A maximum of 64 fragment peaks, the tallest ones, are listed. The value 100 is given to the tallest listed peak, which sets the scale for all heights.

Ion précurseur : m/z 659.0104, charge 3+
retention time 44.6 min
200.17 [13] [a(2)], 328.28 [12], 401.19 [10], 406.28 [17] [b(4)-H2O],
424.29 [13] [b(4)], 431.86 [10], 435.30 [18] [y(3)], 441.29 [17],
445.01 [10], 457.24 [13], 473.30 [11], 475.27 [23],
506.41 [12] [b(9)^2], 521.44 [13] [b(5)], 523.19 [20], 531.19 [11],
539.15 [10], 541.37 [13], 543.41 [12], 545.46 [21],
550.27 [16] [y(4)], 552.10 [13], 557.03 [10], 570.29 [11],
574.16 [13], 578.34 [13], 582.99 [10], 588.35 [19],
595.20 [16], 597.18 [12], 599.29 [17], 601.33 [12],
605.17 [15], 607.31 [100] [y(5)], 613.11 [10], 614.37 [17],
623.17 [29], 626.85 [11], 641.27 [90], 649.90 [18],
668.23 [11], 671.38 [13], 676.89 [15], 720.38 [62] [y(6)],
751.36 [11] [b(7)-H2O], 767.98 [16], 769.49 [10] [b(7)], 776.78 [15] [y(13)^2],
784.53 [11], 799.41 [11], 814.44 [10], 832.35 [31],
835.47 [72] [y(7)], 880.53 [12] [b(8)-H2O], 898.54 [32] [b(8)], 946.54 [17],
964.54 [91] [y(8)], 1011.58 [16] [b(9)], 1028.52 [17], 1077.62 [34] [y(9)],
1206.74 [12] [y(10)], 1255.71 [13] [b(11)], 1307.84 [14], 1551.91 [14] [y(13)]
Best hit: QVPVPFTELEDLGDFIR (99%)
Chemical formula: C91H139N21O28 | Calculated mass: 1974.0098 Da | Matched intensity: 46% | Backbone bonds with an ion: 10 of 16 | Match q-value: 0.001 | Measured neutral mass: 1974.009 Da

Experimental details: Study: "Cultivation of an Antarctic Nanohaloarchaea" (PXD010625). Sample details: run type: fraction series; organism: Candidatus Nanohaloarchaeum antarcticus with Halorubrum lacusprofundi (enrichment co-culture); material: cells (whole cell protein extract); extract: SDS-PAGE gel slice, in-gel trypsin digest; fraction: gel slice 175-315 kDa. The protease here was trypsin. What were the spectra measured on? Orbitrap Fusion Lumos. MS2 resolution: low (0.5 m/z tolerance).